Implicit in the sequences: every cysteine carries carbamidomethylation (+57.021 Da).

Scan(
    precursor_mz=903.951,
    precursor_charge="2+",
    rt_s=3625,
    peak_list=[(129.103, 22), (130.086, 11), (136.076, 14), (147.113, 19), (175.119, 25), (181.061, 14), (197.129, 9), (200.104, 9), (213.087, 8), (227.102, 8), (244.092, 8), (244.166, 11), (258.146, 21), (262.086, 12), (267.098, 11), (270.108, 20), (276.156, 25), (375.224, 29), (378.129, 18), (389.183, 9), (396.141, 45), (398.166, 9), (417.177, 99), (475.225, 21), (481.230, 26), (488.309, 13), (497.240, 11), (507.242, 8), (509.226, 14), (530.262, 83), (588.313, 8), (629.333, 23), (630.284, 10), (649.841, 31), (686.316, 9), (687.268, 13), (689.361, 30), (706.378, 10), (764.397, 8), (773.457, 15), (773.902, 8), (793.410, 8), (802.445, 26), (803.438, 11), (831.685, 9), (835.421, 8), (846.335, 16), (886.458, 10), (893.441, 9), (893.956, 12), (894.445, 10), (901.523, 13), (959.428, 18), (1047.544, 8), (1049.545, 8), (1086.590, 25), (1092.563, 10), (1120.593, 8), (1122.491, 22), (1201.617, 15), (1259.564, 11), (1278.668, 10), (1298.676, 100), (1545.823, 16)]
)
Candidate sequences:
#1 NM[Oxidation]PGLSAATLASLGGTSSR: 90%
Mods: oxidation on M2; Molecular formula: C73H127N23O28S; Theoretical neutral mass: 1805.8942 Da; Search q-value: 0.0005; Protein: Leucine-rich repeat flightless-interacting protein 1 (LRRFIP1, Q32MZ4); Position in protein: 99-117; Species: Homo sapiens; Precursor neutral mass: 1805.887 Da; Order taken from the database: N1-M2, P3-L5, S6-A7, T9-L10, S12-S18
Fragment annotation:
mz,ion
175.119,y1
262.086,b2
764.397,y8
835.421,y9
1049.545,y11
1120.593,y12
1278.668,y14
1545.823,y17

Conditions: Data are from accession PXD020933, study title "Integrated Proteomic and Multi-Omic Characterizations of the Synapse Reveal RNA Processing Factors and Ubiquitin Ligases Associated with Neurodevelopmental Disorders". The study covers Homo sapiens and Mus musculus. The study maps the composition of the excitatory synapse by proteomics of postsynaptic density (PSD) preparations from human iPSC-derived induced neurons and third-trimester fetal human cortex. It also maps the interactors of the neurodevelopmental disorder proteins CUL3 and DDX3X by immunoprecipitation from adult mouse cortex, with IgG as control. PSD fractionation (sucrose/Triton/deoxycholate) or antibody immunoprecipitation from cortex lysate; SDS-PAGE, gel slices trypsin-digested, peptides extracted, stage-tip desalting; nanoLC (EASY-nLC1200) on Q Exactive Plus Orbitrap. Sample conditions: strain: hiPSC-derived induced neurons; material: induced neurons; time: 3 weeks; extract: postsynaptic density fraction. Enzyme: trypsin. Ion dissociation was performed by HCD.